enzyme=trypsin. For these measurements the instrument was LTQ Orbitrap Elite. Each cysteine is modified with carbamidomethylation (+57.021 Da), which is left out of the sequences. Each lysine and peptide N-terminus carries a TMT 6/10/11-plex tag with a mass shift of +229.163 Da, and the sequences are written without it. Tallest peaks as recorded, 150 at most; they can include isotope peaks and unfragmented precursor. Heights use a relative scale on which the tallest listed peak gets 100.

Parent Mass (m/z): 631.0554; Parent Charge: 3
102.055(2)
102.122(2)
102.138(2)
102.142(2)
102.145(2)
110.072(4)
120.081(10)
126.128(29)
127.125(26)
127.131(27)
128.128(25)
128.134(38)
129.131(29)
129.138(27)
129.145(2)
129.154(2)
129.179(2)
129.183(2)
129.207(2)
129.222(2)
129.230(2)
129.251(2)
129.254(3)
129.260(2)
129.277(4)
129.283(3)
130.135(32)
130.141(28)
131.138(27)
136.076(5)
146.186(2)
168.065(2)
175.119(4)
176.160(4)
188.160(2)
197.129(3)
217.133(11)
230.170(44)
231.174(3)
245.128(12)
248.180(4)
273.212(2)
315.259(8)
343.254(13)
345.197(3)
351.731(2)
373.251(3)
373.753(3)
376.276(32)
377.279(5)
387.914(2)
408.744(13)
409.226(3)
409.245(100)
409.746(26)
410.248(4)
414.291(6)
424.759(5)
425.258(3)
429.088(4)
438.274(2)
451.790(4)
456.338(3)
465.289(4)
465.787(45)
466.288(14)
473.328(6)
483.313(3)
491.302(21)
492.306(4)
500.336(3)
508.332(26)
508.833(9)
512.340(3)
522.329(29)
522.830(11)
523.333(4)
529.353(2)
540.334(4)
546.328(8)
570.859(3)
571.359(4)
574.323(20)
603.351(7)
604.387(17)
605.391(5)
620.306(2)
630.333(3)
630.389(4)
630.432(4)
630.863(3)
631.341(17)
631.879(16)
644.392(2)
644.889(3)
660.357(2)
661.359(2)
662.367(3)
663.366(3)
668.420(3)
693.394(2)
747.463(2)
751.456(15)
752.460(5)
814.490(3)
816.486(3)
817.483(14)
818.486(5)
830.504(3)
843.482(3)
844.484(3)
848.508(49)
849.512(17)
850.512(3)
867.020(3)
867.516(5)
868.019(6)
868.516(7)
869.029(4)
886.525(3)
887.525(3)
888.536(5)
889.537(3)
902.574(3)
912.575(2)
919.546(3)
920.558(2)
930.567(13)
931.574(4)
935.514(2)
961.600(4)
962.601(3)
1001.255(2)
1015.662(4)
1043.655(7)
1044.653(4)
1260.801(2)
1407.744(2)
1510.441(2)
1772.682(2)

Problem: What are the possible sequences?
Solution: DKDIIPFIDK, 99%

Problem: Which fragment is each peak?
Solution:
  120.08 immonium F
  126.13 reporter
  127.13 reporter
  127.13 reporter
  128.13 reporter
  128.13 reporter
  129.13 reporter
  129.14 reporter
  129.15 reporter
  130.14 reporter
  130.14 reporter
  131.14 reporter
  217.13 internal-PF-CO
  230.17 cleaved tag
  231.17 cleaved tag+i
  245.13 internal-PF
  345.20 b1
  351.73 b2(2+)
  376.28 y1
  377.28 y1+i
  409.25 b3(2+)
  409.75 b3(2+)+i
  410.25 b3(2+)+2i
  424.76 y5(2+)
  425.26 y5(2+)+i
  465.79 b4(2+)
  466.29 b4(2+)+i
  491.30 y2
  492.31 y2+i
  522.33 b5(2+)
  522.83 b5(2+)+i
  523.33 b5(2+)+2i
  570.86 b6(2+)
  604.39 y3
  605.39 y3+i
  644.39 b7(2+)
  751.46 y4
  752.46 y4+i
  817.48 b3
  818.49 b3+i
  830.50 y5-H2O
  848.51 y5
  849.51 y5+i
  850.51 y5+2i
  902.57 a4
  930.57 b4
  931.57 b4+i
  961.60 y6
  962.60 y6+i
  1015.66 a5
  1043.66 b5
  1044.65 b5+i

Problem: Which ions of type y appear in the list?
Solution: y1, y2, y3, y4, y5 and y6.